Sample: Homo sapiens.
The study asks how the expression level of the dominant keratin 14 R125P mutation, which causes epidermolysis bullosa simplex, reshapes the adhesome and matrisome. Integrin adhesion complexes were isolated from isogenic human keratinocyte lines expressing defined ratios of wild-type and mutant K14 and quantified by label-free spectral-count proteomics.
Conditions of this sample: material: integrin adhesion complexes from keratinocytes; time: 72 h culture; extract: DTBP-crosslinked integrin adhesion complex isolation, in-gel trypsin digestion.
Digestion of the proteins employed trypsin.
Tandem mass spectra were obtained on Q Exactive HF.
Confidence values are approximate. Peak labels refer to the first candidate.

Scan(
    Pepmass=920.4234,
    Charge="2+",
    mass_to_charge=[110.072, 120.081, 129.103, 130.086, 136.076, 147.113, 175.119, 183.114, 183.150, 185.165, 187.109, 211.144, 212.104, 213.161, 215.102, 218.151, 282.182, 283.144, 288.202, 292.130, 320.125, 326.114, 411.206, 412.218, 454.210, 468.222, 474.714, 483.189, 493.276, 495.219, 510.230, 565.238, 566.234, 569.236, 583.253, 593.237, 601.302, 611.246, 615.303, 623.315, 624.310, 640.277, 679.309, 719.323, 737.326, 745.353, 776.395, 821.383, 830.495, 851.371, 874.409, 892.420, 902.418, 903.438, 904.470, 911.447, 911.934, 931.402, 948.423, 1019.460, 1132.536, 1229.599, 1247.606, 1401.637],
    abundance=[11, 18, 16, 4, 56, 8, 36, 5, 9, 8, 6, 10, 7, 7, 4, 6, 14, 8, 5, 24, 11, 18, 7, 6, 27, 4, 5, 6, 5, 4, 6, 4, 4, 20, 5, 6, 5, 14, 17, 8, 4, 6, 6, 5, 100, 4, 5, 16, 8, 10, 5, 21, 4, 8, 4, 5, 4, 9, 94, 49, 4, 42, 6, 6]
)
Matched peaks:
175.119 → y1+ +R
326.114 → y2+ +C(triox)
454.210 → y3+ +K
569.236 → y4+ +D
640.277 → y5+ +A
737.326 → y6+ +P
851.371 → y7+ +N
948.423 → y8+ +P
474.714 → y8++
1019.460 → y9+ +A
510.230 → y9++
1132.536 → y10+ +L
1229.599 → y11+ +P
615.303 → y11++
1401.637 → y13+ +GD
292.130 → b3+ +AGY
611.246 → b6+ +FGD
821.383 → b8+ +PL
892.420 → b9+ +A
719.323 → y6-H2O+
931.402 → y8-NH3+
593.237 → b6-H2O+
874.409 → b9-H2O+
583.253 → a6+
183.150 → PL-CO internal
211.144 → PL internal
212.104 → PN internal
282.182 → PLA internal
320.125 → FGD internal
412.218 → PADK internal
483.189 → YFGD internal
493.276 → PLAPN internal
495.219 → PNPAD internal
623.315 → PNPADK internal
120.081 → immonium F
136.076 → immonium Y
Peptide: AGYFGDPLAPNPADKC(triox)R - probable, 90%
Theoretical neutral mass: 1838.8257 Da; Cleavages seen: 13 of 16; Order taken from the database: A1-Y3, G5-D6